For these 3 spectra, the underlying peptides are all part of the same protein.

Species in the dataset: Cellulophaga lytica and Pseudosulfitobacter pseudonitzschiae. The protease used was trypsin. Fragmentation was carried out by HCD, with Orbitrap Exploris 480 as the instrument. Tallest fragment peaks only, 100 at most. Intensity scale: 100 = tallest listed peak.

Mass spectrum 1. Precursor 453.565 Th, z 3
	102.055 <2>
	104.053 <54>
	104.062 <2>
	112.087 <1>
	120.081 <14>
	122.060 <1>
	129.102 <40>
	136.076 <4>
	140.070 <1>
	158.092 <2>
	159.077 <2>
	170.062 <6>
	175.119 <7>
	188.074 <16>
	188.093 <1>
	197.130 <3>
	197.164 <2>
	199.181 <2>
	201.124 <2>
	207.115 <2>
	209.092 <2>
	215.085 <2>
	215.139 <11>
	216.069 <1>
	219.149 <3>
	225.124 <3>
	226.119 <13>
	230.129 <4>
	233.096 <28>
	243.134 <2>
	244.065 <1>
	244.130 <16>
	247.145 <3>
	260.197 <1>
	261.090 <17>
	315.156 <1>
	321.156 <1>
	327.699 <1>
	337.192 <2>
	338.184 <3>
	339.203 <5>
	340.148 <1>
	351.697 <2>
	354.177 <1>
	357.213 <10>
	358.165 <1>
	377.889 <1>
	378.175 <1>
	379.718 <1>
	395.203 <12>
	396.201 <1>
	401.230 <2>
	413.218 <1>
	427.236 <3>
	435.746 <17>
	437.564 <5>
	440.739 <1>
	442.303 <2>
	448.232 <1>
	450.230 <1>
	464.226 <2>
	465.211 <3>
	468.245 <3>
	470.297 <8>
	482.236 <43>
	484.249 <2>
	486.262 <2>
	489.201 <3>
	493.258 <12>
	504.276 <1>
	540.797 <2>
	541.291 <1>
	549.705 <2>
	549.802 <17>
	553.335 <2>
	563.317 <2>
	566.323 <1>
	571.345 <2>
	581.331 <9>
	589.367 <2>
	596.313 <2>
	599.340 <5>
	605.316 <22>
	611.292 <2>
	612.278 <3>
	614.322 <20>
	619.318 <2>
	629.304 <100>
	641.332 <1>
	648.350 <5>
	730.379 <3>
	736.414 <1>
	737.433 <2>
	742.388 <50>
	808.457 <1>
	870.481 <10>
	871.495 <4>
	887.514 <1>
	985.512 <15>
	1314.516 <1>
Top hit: MELDKIFSGYR
Conf.: high
Annotation: 102.06: immonium E | 104.05: immonium M | 112.09: immonium R-NH3 | 120.08: immonium F | 136.08: immonium Y | 158.09: y1-NH3 | 175.12: y1 | 215.14: int. EL-CO | 225.12: int. EL-H2O | 233.10: a2 | 243.13: int. EL | 244.13: int. DK | 261.09: b2 | 315.16: y5++ | 321.16: y2-NH3 | 338.18: y2 | 357.21: int. LDK | 378.18: y3-NH3 | 395.20: y3 | 427.24: y7-NH3++ | 435.75: y7++ | 464.23: y4-H2O | 465.21: y4-NH3 | 470.30: int. LDKI | 482.24: y4 | 484.25: y8-H2O++ | 489.20: b4 | 493.26: y8++ | 540.80: y9-H2O++ | 541.29: y9-NH3++ | 549.80: y9++ | 605.32: y10-H2O++ | 611.29: y5-H2O | 612.28: y5-NH3 | 614.32: y10++ | 629.30: y5 | 730.38: b6 | 742.39: y6 | 870.48: y7 | 985.51: y8

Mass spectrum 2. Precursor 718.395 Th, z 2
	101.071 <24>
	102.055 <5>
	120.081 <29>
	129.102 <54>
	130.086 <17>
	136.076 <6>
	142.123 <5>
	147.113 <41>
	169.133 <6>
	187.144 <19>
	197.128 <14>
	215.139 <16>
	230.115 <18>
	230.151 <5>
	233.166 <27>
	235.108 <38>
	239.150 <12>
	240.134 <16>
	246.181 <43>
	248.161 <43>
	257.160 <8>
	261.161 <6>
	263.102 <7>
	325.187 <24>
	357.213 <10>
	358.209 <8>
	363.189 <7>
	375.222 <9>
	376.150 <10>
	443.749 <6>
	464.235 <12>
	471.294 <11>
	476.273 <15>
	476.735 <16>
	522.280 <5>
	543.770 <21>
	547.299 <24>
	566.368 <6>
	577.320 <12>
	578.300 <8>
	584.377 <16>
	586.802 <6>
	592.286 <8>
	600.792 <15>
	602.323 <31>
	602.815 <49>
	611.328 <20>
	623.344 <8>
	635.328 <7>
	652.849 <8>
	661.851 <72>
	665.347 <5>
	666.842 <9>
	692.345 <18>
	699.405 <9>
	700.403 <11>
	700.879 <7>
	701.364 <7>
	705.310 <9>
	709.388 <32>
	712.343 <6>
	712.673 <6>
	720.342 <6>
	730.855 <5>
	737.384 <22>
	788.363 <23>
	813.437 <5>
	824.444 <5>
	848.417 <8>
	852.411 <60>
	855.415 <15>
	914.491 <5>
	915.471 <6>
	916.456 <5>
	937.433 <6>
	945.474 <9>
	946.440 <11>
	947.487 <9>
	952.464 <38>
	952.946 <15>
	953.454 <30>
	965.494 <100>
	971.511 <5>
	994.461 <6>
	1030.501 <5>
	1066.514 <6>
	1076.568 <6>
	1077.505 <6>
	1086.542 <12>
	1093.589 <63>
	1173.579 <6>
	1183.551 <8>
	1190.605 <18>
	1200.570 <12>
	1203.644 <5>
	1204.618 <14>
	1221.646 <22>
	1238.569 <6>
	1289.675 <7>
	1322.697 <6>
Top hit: ITQKLDNFTEVK
Conf.: high
Annotation: 101.07: immonium Q | 102.06: immonium E | 120.08: immonium F | 129.10: y1-H2O | 130.09: y1-NH3 | 147.11: y1 | 187.14: a2 | 197.13: b2-H2O | 215.14: b2 | 230.12: int. TQ | 246.18: y2 | 257.16: int. QK | 325.19: b3-H2O | 357.21: y3-H2O | 358.21: int. TQK | 375.22: y3 | 471.29: b4 | 476.27: y4 | 522.28: b9-H2O++ | 547.30: y9++ | 566.37: b5-H2O | 584.38: b5 | 586.80: b10-H2O++ | 602.32: y10-H2O++ | 602.82: y10-NH3++ | 611.33: y10++ | 623.34: y5 | 652.85: y11-H2O++ | 661.85: y11++ | 699.41: b6 | 709.39: prec-H2O++ | 737.38: y6 | 852.41: y7 | 947.49: y8-H2O | 965.49: y8 | 1076.57: y9-NH3 | 1093.59: y9 | 1173.58: b10-NH3 | 1190.61: b10 | 1203.64: y10-H2O | 1204.62: y10-NH3 | 1221.65: y10 | 1289.68: b11 | 1322.70: y11

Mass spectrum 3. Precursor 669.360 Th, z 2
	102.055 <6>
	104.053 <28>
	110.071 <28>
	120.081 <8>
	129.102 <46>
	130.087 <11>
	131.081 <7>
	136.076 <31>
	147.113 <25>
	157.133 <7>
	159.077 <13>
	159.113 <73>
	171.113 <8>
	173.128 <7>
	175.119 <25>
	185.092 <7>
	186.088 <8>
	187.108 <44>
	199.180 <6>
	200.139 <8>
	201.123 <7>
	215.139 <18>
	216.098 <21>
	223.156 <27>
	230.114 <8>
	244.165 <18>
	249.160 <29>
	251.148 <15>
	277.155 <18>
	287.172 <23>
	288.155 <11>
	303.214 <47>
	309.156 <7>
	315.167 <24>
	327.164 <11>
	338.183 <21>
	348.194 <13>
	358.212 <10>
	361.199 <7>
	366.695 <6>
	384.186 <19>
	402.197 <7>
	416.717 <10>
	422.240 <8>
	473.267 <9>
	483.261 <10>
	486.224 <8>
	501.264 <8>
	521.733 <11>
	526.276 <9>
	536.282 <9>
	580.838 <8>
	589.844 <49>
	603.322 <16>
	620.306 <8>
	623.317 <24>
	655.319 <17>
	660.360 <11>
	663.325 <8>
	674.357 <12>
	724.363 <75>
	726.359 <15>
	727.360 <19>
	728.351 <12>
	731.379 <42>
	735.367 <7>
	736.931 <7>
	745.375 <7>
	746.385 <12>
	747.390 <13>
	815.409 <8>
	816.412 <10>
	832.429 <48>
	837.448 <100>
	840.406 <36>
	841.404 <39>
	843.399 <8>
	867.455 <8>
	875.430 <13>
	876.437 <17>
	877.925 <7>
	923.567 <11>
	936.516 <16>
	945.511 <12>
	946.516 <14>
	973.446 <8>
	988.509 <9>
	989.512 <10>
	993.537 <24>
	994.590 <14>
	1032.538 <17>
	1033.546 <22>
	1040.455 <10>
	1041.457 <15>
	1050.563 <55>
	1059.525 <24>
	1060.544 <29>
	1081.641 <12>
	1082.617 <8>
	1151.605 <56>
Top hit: SVTGGVITSNGFAK
Conf.: high
Annotation: 120.08: immonium F | 129.10: y1-H2O | 130.09: y1-NH3 | 147.11: y1 | 159.11: a2 | 187.11: b2 | 200.14: y2-H2O | 201.12: y2-NH3 | 216.10: int. TGG | 288.16: b3 | 315.17: int. VTGG | 327.16: b4-H2O | 348.19: y3-NH3 | 384.19: b5-H2O | 402.20: b5 | 422.24: y4 | 483.26: b6-H2O | 501.26: b6 | 536.28: y5 | 623.32: y6 | 724.36: y7 | 837.45: y8 | 936.52: y9 | 993.54: y10 | 1050.56: y11 | 1151.61: y12
Looks chimeric with: HIQFEANMSLTGANADKR, charge 3, m/z 668.33; its peaks: 175.12: y1 | 251.15: b2 | 303.21: y2 | 526.28: b4 | 603.32: y5 | 655.32: b5 | 674.36: y6 | 726.36: b6 | 731.38: y7 | 832.43: y8 | 840.41: b7 | 945.51: y9 | 1032.54: y10

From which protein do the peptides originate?
Putative auto-transporter adhesin head GIN domain-containing protein (Celly_1314, F0RHA0, Cellulophaga lytica).

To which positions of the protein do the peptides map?
ITQKLDNFTEVK (24-35), MELDKIFSGYR (75-85), SVTGGVITSNGFAK (141-154).

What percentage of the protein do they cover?
37 of 226 residues; coverage 16%.